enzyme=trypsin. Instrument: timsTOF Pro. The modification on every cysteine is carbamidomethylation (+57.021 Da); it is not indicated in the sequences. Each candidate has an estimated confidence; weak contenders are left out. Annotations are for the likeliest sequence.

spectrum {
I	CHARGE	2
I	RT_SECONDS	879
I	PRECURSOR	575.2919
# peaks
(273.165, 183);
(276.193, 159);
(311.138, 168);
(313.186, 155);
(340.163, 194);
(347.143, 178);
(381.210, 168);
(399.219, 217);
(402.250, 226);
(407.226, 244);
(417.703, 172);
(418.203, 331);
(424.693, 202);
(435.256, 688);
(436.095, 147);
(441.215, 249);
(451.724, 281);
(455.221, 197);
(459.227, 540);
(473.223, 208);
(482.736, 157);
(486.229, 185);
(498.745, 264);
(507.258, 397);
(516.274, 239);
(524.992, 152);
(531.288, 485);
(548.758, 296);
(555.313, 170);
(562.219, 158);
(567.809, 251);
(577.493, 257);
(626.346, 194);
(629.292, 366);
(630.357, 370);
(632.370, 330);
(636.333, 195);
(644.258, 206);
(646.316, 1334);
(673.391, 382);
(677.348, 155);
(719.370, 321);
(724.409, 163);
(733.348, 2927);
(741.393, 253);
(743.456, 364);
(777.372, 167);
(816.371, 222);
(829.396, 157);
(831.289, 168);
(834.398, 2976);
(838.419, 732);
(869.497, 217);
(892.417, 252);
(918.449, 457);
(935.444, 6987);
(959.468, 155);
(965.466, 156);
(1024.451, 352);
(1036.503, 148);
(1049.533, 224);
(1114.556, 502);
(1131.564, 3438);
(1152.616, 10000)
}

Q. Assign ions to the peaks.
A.
m/z 402.250: y3 +QVR
m/z 531.288: y4 +E
m/z 646.316: y5 +D
m/z 733.348: y6 +S
m/z 834.398: y7 +T
m/z 417.703: y7^2
m/z 935.444: y8 +T
m/z 629.292: y5-NH3
m/z 459.227: y8-H2O^2
m/z 399.219: b4-H2O

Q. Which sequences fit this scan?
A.
1. TLTTSDEQVR | 99%

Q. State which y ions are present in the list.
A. y3, y4, y5, y6, y7 and y8.

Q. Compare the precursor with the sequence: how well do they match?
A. Error in ppm: +1.7 (calculated m/z 575.2909).

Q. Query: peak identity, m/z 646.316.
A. For m/z 646.316, the assignment is y5: the last 5 residues (DEQVR), charge 1+.

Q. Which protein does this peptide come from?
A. Cytochrome c oxidase subunit 3 (SAMN05444388_101255, A0A1M5G4Y6), residues 4 to 13.